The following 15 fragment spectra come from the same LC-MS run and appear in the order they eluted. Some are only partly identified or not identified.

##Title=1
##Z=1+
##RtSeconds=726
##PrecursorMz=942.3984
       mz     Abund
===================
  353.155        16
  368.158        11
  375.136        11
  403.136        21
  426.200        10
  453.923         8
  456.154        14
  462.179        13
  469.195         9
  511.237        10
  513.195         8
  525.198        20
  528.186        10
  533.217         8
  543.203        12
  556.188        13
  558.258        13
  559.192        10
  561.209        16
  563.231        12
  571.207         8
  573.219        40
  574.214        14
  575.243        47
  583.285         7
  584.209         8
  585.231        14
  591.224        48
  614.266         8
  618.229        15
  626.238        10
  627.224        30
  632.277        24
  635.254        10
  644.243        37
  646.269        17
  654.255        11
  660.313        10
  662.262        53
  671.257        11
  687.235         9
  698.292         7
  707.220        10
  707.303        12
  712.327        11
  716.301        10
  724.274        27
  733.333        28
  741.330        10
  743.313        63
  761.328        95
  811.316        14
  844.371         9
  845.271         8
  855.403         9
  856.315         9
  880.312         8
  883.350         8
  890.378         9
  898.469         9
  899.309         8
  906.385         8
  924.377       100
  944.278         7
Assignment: STDTGEAVY, strong, 90%
Chemical formula: C39H59N9O18
Explained intensity: 35%
Explained peaks:
| m/z | ion |
|---|---|
| 462.179 | b5 |
| 563.231 | a6 |
| 573.219 | b6-H2O |
| 574.214 | b6-H2O M+1 |
| 591.224 | b6 |
| 644.243 | b7-H2O |
| 662.262 | b7 |
| 733.333 | a8 |
| 743.313 | b8-H2O |
| 761.328 | b8 |

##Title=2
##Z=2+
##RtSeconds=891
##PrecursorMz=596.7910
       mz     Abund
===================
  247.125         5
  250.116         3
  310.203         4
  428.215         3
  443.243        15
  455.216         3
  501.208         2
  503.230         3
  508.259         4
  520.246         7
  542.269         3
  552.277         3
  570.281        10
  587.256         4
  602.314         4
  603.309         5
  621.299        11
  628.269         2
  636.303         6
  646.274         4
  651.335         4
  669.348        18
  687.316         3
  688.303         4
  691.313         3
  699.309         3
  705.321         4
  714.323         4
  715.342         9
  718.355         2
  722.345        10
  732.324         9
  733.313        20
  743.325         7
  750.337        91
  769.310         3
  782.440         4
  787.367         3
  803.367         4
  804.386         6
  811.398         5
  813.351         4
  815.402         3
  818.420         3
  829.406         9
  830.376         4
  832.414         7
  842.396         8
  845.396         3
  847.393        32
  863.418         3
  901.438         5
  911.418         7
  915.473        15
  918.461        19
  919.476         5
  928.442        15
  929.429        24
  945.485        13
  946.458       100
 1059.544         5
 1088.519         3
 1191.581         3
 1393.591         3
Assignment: unknown

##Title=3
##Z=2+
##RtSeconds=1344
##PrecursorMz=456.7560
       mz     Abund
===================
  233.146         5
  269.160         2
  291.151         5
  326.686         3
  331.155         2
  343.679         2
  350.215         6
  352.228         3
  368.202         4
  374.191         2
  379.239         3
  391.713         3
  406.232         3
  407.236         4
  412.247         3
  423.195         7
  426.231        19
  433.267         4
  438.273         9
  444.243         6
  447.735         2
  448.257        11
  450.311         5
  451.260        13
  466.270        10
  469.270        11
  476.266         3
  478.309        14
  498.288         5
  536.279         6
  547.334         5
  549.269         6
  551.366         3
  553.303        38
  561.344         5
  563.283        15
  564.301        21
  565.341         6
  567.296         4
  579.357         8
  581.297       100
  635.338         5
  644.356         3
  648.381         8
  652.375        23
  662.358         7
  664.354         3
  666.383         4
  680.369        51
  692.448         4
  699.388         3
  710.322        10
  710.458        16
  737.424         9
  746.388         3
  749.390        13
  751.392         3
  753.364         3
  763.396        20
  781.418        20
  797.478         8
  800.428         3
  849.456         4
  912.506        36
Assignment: DSKLHVTL, very strong, 98%
Chemical formula: C40H69N11O13
Explained intensity: 69%
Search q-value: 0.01
Explained peaks:
| m/z | ion |
|---|---|
| 233.146 | y2 |
| 291.151 | b5 2+ |
| 331.155 | b3 |
| 350.215 | int(LHV) |
| 379.239 | int(KLH) |
| 426.231 | b4-H2O |
| 444.243 | b4 |
| 448.257 | p-NH3 2+ |
| 451.260 | y4-H2O |
| 466.270 | int(SKLH) |
| 469.270 | y4 |
| 478.309 | int(KLHV) |
| 553.303 | a5 |
| 563.283 | b5-H2O |
| 581.297 | b5 |
| 652.375 | a6 |
| 662.358 | b6-H2O |
| 680.369 | b6 |
| 692.448 | y6-H2O |
| 710.458 | y6 |
| 763.396 | b7-H2O |
| 781.418 | b7 |
| 797.478 | y7 |
| 912.506 | p |

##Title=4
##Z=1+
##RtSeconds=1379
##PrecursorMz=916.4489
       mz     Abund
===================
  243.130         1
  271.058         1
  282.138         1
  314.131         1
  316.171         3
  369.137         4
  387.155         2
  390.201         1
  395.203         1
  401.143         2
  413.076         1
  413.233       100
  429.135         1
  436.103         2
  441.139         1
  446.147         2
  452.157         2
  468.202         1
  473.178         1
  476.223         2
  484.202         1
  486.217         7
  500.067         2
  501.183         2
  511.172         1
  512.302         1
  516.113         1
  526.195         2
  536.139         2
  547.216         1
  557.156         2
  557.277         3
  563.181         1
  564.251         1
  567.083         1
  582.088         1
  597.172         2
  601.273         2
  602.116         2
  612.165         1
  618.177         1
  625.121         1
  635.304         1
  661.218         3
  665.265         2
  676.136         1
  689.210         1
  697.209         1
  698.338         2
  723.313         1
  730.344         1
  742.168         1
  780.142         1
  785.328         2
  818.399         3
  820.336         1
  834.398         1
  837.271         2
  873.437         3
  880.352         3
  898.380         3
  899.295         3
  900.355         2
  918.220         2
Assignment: SESTVPPSL, moderate, 75%
Explained peaks:
| m/z | ion |
|---|---|
| 387.155 | b4-H2O |
| 413.233 | y4 |
| 486.217 | b5-H2O |
| 512.302 | y5 |
| 601.273 | b6 |
| 698.338 | b7 |

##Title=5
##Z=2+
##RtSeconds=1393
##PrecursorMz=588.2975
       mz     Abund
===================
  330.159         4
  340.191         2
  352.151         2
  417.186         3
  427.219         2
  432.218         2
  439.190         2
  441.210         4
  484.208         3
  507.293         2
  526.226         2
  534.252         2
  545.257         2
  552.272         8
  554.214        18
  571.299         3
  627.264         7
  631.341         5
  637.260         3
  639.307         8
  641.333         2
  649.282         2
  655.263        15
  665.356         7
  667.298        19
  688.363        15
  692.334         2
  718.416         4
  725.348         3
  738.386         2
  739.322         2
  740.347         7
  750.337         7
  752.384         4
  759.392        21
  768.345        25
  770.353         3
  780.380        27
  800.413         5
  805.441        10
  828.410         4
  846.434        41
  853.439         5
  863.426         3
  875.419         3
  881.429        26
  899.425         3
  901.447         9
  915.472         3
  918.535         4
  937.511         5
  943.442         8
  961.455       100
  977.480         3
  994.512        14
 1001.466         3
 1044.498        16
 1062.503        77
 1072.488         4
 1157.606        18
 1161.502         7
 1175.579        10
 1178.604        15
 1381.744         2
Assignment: LTDSQIDRDL, strong, 95%
Chemical formula: C48H82N14O20
Explained intensity: 45%
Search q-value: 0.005
Explained peaks:
| m/z | ion |
|---|---|
| 330.159 | b3 |
| 417.186 | b4 |
| 545.257 | b5 |
| 631.341 | y5 |
| 641.333 | b6-NH3 |
| 759.392 | y6 |
| 828.410 | y7-H2O |
| 846.434 | y7 |
| 943.442 | y8-H2O |
| 961.455 | y8 |
| 1044.498 | b9 |
| 1062.503 | y9 |
| 1175.579 | p |

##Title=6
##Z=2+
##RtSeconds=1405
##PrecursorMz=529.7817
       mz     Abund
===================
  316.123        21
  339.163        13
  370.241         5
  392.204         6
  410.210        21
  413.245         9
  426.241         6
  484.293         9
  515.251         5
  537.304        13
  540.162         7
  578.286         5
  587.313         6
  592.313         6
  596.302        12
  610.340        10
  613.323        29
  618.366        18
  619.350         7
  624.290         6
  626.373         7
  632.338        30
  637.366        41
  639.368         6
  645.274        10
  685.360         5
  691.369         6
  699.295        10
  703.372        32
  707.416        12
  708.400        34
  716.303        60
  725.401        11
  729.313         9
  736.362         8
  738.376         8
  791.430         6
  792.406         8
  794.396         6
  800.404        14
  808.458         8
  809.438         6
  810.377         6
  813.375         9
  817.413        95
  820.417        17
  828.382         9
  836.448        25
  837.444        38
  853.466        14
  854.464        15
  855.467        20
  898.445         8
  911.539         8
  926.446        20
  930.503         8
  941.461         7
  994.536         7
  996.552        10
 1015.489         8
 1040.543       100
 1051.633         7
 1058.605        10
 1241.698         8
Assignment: QINAKVAEW, very strong, 99%
Chemical formula: C48H75N13O14
Explained intensity: 40%
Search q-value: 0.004
Explained peaks:
| m/z | ion |
|---|---|
| 316.123 | y2-H2O |
| 339.163 | b3-NH3 |
| 370.241 | int(AKVA) |
| 413.245 | int(NAKV) |
| 537.304 | b5-H2O |
| 632.338 | y5 |
| 637.366 | b6-NH3 |
| 685.360 | y6-H2O |
| 703.372 | y6 |
| 707.416 | b7-H2O |
| 708.400 | b7-NH3 |
| 817.413 | y7 |
| 836.448 | b8-H2O |
| 837.444 | b8-NH3 |
| 854.464 | b8 |
| 930.503 | y8 |
Apparently also in the isolation window: KEEEEAPLL (2+, m/z 529.27): b5 645.274, b6 716.303, y7 800.404, b8 926.446

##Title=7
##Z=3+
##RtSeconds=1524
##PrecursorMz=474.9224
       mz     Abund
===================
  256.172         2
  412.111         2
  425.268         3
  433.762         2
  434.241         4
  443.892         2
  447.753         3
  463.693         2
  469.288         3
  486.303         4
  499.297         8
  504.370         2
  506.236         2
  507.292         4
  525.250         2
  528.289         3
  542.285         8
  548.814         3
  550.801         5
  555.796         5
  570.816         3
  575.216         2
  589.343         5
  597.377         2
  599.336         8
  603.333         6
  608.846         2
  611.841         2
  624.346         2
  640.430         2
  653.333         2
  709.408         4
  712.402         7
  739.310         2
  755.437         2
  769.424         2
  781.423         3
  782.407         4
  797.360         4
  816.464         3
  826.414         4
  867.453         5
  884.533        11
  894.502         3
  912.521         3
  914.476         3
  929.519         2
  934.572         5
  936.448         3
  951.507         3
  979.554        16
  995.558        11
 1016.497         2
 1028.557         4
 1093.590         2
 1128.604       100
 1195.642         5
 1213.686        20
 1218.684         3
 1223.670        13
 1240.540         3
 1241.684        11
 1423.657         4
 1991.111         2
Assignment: VRVNKDSLTDLY, strong, 95%
Chemical formula: C62H103N17O21
Explained intensity: 58%
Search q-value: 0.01
Explained peaks:
| m/z | ion |
|---|---|
| 256.172 | b2 |
| 447.753 | b8-H2O 2+ |
| 469.288 | b4 |
| 507.292 | b9 2+ |
| 555.796 | b10-H2O 2+ |
| 597.377 | b5 |
| 624.346 | y5 |
| 653.333 | y11-H2O 2+ |
| 712.402 | b6 |
| 781.423 | b7-H2O |
| 782.407 | b7-NH3 |
| 826.414 | y7 |
| 884.533 | a8 |
| 894.502 | b8-H2O |
| 912.521 | b8 |
| 936.448 | y8-H2O |
| 995.558 | b9-H2O |
| 1128.604 | b10 |
| 1213.686 | a11 |
| 1223.670 | b11-H2O |
| 1241.684 | b11 |

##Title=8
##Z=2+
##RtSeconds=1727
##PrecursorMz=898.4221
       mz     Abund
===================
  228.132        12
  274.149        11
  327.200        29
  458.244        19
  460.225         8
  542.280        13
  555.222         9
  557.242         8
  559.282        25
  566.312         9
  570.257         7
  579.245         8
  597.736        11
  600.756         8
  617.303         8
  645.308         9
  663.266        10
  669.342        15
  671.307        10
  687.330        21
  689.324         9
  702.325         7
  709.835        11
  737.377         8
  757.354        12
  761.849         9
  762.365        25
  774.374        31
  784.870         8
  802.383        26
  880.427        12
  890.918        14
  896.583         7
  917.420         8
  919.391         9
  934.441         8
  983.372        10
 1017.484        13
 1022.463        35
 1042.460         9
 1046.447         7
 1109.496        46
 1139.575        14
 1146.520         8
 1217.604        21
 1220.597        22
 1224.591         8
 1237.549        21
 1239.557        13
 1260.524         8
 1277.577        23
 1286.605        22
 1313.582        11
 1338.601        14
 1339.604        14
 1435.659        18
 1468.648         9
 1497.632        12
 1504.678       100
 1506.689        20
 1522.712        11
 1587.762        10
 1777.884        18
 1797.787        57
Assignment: no peptide assigned

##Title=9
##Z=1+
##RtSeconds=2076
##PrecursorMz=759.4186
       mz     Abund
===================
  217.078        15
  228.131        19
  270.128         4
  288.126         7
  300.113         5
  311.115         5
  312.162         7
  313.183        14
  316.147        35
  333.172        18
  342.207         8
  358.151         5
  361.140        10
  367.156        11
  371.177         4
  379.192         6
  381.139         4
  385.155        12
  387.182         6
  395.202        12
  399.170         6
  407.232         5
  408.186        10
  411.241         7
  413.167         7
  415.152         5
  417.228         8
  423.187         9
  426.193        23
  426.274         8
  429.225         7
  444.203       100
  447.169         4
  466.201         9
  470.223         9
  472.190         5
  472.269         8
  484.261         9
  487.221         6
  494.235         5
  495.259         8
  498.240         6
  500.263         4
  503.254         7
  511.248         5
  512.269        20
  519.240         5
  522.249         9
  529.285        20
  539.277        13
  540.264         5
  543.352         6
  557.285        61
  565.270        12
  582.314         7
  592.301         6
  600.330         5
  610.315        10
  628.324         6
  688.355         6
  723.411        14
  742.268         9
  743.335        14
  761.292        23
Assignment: SEVQIAL, very weak, 30% or TDVQLAI, very weak, 30% or DTVAGLAL, very weak, 20%
Explained peaks (best match):
| m/z | ion |
|---|---|
| 217.078 | b2 |
| 313.183 | int(QIA) |
| 316.147 | b3 |
| 426.193 | b4-H2O |
| 444.203 | b4 |
| 529.285 | a5 |
| 539.277 | b5-H2O |
| 540.264 | b5-NH3 |
| 543.352 | y5 |
| 557.285 | b5 |
| 600.330 | a6 |
| 610.315 | b6-H2O |
| 628.324 | b6 |

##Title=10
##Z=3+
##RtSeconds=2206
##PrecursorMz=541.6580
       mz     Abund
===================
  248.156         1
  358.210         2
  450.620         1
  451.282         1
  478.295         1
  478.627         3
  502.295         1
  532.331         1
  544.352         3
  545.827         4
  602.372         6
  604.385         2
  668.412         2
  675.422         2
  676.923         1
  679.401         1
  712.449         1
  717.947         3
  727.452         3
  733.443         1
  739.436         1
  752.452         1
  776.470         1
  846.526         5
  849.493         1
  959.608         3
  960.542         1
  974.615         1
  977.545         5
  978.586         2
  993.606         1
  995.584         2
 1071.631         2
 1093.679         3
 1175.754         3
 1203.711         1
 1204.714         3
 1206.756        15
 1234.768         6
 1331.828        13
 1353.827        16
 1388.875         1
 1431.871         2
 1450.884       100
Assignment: none found

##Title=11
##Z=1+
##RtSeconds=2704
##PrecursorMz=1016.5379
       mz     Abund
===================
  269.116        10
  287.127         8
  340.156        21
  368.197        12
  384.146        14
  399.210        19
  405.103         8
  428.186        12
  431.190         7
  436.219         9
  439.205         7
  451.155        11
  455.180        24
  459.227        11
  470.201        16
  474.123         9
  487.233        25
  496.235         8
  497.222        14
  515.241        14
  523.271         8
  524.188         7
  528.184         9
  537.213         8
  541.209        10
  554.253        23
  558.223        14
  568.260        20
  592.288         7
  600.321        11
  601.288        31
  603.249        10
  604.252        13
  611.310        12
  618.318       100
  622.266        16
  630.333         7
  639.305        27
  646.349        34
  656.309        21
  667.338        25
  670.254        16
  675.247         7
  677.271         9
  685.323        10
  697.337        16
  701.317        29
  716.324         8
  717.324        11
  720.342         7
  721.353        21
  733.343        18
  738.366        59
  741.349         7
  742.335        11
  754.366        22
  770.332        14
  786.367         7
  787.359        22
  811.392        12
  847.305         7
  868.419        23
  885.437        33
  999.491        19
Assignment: LAVDPNGAFL, strong, 95%
Chemical formula: C47H73N11O14
Explained intensity: 35%
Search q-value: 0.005
Explained peaks:
| m/z | ion |
|---|---|
| 340.156 | int(PNGA) |
| 384.146 | int(DPNG) |
| 601.288 | y6-NH3 |
| 618.318 | y6 |
| 667.338 | b7 |
| 716.324 | y7-NH3 |
| 721.353 | b8-NH3 |
| 733.343 | y7 |
| 738.366 | b8 |
| 868.419 | b9-NH3 |
| 885.437 | b9 |
| 999.491 | p-NH3 |

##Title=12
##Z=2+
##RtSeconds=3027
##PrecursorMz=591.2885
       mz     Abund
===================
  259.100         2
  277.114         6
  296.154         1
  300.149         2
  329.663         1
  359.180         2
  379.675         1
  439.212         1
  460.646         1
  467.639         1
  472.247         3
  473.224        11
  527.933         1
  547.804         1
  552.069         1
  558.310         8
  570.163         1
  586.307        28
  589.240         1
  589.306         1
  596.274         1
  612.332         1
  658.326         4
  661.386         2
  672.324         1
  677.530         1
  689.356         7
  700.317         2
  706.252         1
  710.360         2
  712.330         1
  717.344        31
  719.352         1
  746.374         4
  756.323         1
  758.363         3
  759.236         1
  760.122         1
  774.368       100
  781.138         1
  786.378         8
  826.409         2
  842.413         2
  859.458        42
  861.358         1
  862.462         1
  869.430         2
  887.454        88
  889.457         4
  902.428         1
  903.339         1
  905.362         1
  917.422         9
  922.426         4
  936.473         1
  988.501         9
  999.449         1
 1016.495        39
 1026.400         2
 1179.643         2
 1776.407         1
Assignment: RMANLMGIEF, very strong, 99%
Chemical formula: C51H84N14O14S2
Explained intensity: 82%
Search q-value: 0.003
Explained peaks:
| m/z | ion |
|---|---|
| 277.114 | y2-H2O |
| 300.149 | int(GIE) |
| 359.180 | b3 |
| 473.224 | b4 |
| 558.310 | a5 |
| 586.307 | b5 |
| 596.274 | y5 |
| 689.356 | a6 |
| 700.317 | b6-NH3 |
| 717.344 | b6 |
| 746.374 | a7 |
| 774.368 | b7 |
| 859.458 | a8 |
| 869.430 | b8-H2O |
| 887.454 | b8 |
| 988.501 | a9 |
| 999.449 | b9-NH3 |
| 1016.495 | b9 |

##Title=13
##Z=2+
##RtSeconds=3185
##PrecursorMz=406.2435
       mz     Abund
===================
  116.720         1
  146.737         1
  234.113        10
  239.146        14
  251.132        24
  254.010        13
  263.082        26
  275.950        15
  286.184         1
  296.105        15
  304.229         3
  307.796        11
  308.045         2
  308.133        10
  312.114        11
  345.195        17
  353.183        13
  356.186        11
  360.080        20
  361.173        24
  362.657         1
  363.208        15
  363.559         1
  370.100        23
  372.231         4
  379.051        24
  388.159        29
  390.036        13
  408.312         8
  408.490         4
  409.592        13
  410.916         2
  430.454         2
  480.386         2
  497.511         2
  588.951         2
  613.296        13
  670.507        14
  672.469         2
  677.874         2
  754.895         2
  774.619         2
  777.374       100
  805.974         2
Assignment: none found

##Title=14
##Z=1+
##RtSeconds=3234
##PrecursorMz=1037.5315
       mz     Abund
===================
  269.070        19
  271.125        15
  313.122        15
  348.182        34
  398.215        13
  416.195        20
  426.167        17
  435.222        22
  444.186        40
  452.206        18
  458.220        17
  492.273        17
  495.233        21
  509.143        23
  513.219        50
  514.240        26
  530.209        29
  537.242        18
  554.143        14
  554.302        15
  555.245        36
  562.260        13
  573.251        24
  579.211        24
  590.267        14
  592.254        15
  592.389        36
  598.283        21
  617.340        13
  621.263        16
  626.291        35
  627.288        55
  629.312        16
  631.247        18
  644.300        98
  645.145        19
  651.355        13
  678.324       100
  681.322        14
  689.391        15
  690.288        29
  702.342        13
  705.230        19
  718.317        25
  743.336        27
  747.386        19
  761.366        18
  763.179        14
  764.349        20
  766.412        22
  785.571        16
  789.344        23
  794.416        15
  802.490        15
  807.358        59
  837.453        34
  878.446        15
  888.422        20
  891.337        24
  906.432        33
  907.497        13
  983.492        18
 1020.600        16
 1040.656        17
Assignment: AEWGSLYVL, strong, 95%
Chemical formula: C50H72N10O14
Explained intensity: 29%
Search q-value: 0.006
Explained peaks:
| m/z | ion |
|---|---|
| 416.195 | a4 |
| 426.167 | b4-H2O |
| 444.186 | b4 |
| 513.219 | b5-H2O |
| 626.291 | b6-H2O |
| 644.300 | b6 |
| 651.355 | y6 |
| 789.344 | b7-H2O |
| 807.358 | b7 |
| 837.453 | y7 |
| 878.446 | a8 |
| 888.422 | b8-H2O |
| 906.432 | b8 |

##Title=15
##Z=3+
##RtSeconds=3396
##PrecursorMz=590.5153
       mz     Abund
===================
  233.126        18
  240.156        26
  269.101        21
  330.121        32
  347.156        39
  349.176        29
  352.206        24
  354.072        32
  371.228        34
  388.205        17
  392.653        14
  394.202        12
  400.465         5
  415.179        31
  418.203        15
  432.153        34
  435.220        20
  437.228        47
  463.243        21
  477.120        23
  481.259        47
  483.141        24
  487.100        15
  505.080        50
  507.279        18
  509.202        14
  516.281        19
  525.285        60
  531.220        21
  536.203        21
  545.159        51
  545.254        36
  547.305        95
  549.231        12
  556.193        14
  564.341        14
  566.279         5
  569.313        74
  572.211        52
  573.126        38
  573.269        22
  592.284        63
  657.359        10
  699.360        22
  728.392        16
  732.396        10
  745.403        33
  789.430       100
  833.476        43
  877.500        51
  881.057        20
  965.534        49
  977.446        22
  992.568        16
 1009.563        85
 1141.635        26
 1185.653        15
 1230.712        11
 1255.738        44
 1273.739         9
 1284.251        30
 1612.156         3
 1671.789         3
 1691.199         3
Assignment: no reliable match

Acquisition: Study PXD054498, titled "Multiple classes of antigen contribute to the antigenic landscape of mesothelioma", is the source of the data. The sample originates from Homo sapiens. The workflow contained no protease digestion step. The data come from Bruker Daltonics timsTOF series.